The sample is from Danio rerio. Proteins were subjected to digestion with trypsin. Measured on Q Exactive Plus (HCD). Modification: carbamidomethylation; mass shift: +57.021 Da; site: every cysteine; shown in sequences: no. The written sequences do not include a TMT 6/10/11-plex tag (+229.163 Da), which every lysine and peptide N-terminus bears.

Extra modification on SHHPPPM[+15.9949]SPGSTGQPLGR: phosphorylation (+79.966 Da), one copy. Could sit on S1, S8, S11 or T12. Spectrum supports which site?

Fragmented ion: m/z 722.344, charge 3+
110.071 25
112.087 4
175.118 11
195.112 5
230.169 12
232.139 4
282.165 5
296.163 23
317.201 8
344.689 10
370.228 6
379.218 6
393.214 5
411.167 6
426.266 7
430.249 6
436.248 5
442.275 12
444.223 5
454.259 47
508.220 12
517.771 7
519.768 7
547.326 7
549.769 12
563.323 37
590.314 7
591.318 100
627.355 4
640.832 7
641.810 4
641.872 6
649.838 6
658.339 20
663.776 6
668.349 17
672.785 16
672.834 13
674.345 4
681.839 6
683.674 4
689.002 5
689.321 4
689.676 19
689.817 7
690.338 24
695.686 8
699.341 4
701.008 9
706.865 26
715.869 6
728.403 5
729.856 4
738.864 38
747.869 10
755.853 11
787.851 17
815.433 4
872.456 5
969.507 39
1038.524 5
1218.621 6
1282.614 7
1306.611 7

Agreement with y8 at 815.433, y9 at 872.456 and y10 at 969.507 is found for S8 but not for S11. On the basis of y7 at 728.403, y9 at 872.456 and y10 at 969.507, the site that fits is S8, not T12. For b3++ at 296.163, b2 at 454.259 and b3 at 591.318, S8 gives a match and placement on S1 gives none. The site is S8, that is, SHHPPPM[+15.9949]S[+79.9663]PGSTGQPLGR.

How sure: high, 99%
Ion assignments: 110.071: imm. H; 112.087: imm. R-NH3; 175.118: y1; 195.112: int(PP); 230.169: whole tag; 232.139: y2; 296.163: b3++; 317.201: b1; 344.689: b4++; 393.214: b5++; 426.266: a2; 436.248: b2-H2O; 442.275: y4; 454.259: b2; 519.768: y11-H3PO4++; 549.769: b8-H3PO4++; 563.323: a3; 591.318: b3; 627.355: y6; 641.810: y13-H3PO4++; 689.676: precursor-H3PO4+++; 690.338: y14-H3PO4++; 701.008: precursor-CH4SO+++; 728.403: y7; 738.864: y15-H3PO4++; 755.853: y15-CH4SO++; 787.851: y15++; 815.433: y8; 872.456: y9; 969.507: y10; 1038.524: y11-H3PO4; 1282.614: y13-H3PO4